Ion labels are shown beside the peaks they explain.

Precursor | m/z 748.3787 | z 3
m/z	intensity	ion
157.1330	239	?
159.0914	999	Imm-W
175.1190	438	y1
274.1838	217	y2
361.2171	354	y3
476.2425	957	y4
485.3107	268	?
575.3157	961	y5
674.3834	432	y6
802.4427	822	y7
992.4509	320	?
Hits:
* LQSIDGIAVDDWQQVVDSVR | 90%
Calculated mass: 2242.1230 Da
Error: -3.9 ppm
Bonds covered: 7 of 19
Species: Pseudomonas aeruginosa
Observed mass: 2242.114 Da
Residues whose order the peaks leave open: L1-Q13

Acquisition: Species: Pseudomonas aeruginosa PAO1. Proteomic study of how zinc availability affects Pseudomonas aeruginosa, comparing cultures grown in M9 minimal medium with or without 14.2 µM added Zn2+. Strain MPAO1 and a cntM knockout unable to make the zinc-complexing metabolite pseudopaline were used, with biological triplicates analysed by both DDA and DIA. The sample: material: cells; medium: M9 minimal medium; time: 16 h (mid-log phase). Protease: trypsin. The spectra were recorded on Q Exactive.